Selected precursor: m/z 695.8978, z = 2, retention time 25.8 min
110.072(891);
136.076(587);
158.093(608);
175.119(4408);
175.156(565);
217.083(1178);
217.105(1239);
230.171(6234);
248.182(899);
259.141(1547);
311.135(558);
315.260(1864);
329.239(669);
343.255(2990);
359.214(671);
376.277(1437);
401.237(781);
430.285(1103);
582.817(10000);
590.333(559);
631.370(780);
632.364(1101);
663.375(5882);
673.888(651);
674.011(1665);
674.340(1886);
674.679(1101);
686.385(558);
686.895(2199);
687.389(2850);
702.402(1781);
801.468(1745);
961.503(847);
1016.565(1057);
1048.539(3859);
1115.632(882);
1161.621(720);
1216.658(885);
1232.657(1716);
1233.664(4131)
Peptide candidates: {"[TMT6plex]-LSSNAVSQVTR": 0.99}
Elemental formula: C55[13C]4H104N17[15N]O20; Precursor error: +2.3 ppm; Backbone bonds with an ion: 8 of 10; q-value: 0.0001; Protein match: RNA helicase (Ddx50, D3ZG48); Location: 609-619; Neutral mass: 1389.781 Da
Peaks accounted for:
110.072(891) ?;
136.076(587) ?;
158.093(608) y1-NH3;
175.119(4408) y1;
175.156(565) ?;
217.083(1178) ?;
217.105(1239) ?;
230.171(6234) whole tag;
248.182(899) ?;
259.141(1547) y2-NH3;
311.135(558) ?;
315.260(1864) a1;
329.239(669) ?;
343.255(2990) b1;
359.214(671) ?;
376.277(1437) ?;
401.237(781) ?;
430.285(1103) b2;
582.817(10000) ?;
590.333(559) y5;
631.370(780) b4;
632.364(1101) ?;
663.375(5882) ?;
673.888(651) ?;
674.011(1665) ?;
674.340(1886) ?;
674.679(1101) ?;
686.385(558) ?;
686.895(2199) precursor-H2O(2+);
687.389(2850) precursor-NH3(2+);
702.402(1781) b5;
801.468(1745) b6;
961.503(847) y9;
1016.565(1057) b8;
1048.539(3859) y10;
1115.632(882) b9;
1161.621(720) ?;
1216.658(885) b10;
1232.657(1716) ?;
1233.664(4131) ?

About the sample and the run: Taxonomy: Rattus norvegicus. Sample conditions: material: adenohypophysis; multiplexed conditions: negative control and GnRH (gonadorelin) treated. Digestion protease: trypsin. The instrument in this experiment was Q Exactive HF; ions were fragmented by HCD.